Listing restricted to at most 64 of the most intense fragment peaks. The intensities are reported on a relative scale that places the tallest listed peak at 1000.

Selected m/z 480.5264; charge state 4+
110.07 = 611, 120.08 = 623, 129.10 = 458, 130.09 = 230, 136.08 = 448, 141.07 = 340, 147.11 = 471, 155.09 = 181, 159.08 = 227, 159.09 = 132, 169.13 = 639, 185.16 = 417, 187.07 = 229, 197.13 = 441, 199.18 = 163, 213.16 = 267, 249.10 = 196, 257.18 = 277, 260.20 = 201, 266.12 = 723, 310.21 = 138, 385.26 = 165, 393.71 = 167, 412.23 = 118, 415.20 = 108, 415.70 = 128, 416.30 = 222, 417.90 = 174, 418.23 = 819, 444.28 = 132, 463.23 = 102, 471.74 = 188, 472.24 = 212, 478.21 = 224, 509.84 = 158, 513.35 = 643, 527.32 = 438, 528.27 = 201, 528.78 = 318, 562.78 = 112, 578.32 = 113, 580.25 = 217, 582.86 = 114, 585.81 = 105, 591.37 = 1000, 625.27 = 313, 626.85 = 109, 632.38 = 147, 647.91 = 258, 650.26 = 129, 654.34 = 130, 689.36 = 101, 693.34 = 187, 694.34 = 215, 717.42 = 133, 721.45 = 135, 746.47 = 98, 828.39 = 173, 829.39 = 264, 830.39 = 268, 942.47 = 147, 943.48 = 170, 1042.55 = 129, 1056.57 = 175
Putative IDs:
1. HQPDFIYLRHVPLRK (0.99)
Formula: C90H139N27O20
Monoisotopic mass: 1918.0690 Da
Order not shown by the fragments: H1-Q2, P3-D4, L8-R9, L13-R14
Marked peaks: 110.07 = H immonium, 120.08 = F immonium, 129.10 = y1-18, 130.09 = y1-17, 136.08 = Y immonium, 147.11 = y1, 169.13 = int VP-28, 197.13 = int VP, 249.10 = b2-17, 257.18 = y4(2+), 266.12 = b2, 310.21 = int VPL, 416.30 = y3, 478.21 = b4, 509.84 = y8(2+), 513.35 = y4, 582.86 = y9-17(2+), 585.81 = b9(2+), 591.37 = y9(2+), 625.27 = b5, 647.91 = y10(2+), 654.34 = b10(2+), 721.45 = y11(2+)

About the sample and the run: Derived from Mus musculus. Sample details: strain: C57BL/10J; extract: SDS lysate, MED FASP LysC and trypsin digest. Proteins were cut into peptides with trypsin. Fragment spectra were generated by HCD and measured on Q Exactive HF.